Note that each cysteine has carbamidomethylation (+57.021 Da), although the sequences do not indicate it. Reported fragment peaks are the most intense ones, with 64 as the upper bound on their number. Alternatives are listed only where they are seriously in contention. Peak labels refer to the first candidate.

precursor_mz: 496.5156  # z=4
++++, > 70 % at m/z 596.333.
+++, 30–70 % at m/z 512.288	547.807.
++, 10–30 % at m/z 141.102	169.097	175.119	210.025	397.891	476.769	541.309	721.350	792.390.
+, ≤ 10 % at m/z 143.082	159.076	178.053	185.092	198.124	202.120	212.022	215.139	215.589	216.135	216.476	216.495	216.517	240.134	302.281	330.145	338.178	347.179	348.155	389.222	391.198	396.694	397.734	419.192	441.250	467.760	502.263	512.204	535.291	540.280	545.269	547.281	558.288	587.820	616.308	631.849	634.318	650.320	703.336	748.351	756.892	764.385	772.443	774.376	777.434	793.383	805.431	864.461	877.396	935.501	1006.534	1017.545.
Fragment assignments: 175.119 -> y(1), 541.309 -> y(5), 397.734 -> y(7)(2+), 441.250 -> y(8)(2+), 476.769 -> y(9)(2+), 512.288 -> y(10)(2+), 547.807 -> y(11)(2+), 596.333 -> y(12)(2+), 397.891 -> y(12)(3+), 631.849 -> y(13)(2+), 756.892 -> y(15)(2+), 805.431 -> y(16)(2+), 159.076 -> b(2), 558.288 -> b(6), 721.350 -> b(7), 792.390 -> b(8), 396.694 -> b(8)(2+), 777.434 -> y(7)-NH3, 389.222 -> y(7)-NH3(2+), 864.461 -> y(8)-NH3, 935.501 -> y(9)-NH3, 467.760 -> y(9)-H2O(2+), 1006.534 -> y(10)-NH3, 587.820 -> y(12)-NH3(2+), 540.280 -> b(6)-H2O, 703.336 -> b(7)-H2O, 774.376 -> b(8)-H2O, 141.102 -> internal-AP-CO, 143.082 -> internal-AA, 169.097 -> internal-AP, 185.092 -> internal-PS, 198.124 -> internal-SK-H2O, 216.135 -> internal-SK, 240.134 -> internal-APA, 330.145 -> internal-PSY-H2O, 348.155 -> internal-PSY, 419.192 -> internal-PSYA
Putative peptide: ASSKPSYAPAAASPRPPTAR (very strong, 99%)
Elemental formula: C86H139N27O27
Calculated mass: 1982.0334 Da
Precursor error: -0.0 ppm
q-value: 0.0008
Residues whose order the peaks leave open: A1-S2, S3-K4, P14-R15, P16-A19

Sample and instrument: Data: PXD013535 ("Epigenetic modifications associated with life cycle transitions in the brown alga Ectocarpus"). Derived from Ectocarpus siliculosus. Experimental condition: strain: Ec32; material: histones from isolated nuclei; extract: acid-extracted histones, SDS-PAGE gel band, protease digest. Proteolysis: trypsin. Peptides were fragmented with HCD and the spectra were recorded on Q Exactive HF-X.